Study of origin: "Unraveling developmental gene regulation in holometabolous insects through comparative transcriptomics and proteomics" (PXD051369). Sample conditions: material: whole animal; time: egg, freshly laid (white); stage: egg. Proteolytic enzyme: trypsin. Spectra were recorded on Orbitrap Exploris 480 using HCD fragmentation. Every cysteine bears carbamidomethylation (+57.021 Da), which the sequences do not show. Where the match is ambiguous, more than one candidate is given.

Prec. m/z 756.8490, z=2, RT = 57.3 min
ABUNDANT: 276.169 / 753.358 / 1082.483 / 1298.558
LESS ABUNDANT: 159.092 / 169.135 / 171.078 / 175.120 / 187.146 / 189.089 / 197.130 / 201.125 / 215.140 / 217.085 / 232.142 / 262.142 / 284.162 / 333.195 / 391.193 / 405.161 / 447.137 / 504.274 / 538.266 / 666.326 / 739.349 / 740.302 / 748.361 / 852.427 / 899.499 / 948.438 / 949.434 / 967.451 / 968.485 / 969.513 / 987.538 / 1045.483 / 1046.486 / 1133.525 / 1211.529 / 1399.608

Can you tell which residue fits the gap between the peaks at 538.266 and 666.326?
That is a gap of 128.060, so it matches glutamine (Q) (residue mass 128.059).

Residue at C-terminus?
Residue: arginine (R).

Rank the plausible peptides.
LTSEDDVSQFDTR
Certainty: very high

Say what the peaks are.
m/z 753.358: y6
m/z 276.169: y2
m/z 1298.558: y11
m/z 1082.483: y9
m/z 187.146: a2
m/z 967.451: y8
m/z 852.427: y7
m/z 197.130: b2-H2O
m/z 215.140: b2
m/z 175.120: y1
m/z 1211.529: y10
m/z 189.089: internal-TS
m/z 217.085: internal-SE
m/z 391.193: y3
m/z 666.326: y5
m/z 284.162: b3-H2O
m/z 538.266: y4
m/z 171.078: internal-TS-H2O
m/z 1399.608: y12
m/z 447.137: internal-SEDD

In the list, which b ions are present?
b2.

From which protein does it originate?
Ribosomal protein S6 kinase (A0A8R2QY97), residues 354 to 366 (other genes whose proteins hold it: 3).

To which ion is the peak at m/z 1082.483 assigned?
The identity of the m/z 1082.483 peak is y9: the last 9 residues (DDVSQFDTR), charge 1+.